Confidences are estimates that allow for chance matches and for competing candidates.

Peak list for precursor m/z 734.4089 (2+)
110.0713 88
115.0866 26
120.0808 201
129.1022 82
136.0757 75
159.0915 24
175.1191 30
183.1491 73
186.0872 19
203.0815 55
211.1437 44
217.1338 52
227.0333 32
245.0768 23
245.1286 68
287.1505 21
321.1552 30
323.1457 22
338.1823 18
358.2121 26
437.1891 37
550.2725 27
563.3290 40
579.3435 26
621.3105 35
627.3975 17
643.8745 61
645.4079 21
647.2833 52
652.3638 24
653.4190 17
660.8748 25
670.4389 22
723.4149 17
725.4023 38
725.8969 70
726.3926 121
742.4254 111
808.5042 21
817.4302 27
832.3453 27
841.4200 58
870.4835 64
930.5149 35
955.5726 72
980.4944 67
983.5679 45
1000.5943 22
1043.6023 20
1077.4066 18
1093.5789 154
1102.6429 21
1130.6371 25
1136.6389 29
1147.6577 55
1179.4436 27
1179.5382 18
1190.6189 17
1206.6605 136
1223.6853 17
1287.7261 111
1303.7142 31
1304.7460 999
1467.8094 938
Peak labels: 120.0808 = Imm-F, 136.0757 = Imm-Y, 217.1338 = a2, 245.1286 = b2, 321.1552 = y2-NH3, 338.1823 = y2, 358.2121 = b3, 627.3975 = b5, 643.8745 = b10^2+, 652.3638 = y10-NH3^2+, 660.8748 = y10^2+, 723.4149 = internal PIIRDQ, 725.4023 = p-H2O^2+, 725.8969 = p-NH3^2+, 726.3926 = y5, 742.4254 = b6, 841.4200 = y6, 870.4835 = b7, 955.5726 = a8, 980.4944 = y7-NH3, 983.5679 = b8, 1093.5789 = y8-NH3, 1102.6429 = a9, 1130.6371 = b9, 1206.6605 = y9-NH3, 1223.6853 = y9, 1303.7142 = y10-NH3, 1467.8094 = p
Interpretation: FPIIRDQIFRY (99%)
Modifications: none
Theoretical neutral mass: 1466.8034 Da
From protein: F-box only protein 3 (FBXO3, Q9UK99)
Position in protein: 261-271
Precursor neutral mass: 1466.803 Da
Order not shown by the fragments: I4-R5

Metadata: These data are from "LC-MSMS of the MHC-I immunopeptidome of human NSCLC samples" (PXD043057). Sample from Homo sapiens. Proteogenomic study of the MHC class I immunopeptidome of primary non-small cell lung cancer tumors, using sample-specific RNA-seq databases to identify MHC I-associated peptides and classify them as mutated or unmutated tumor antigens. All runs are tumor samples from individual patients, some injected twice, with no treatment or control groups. Experimental condition: material: lung tumor tissue; clinical group: non-small cell lung carcinoma; extract: MHC class I immunoprecipitation (W6/32), eluted peptides. Digestion enzyme: none used. What were the spectra measured on? orbitrap.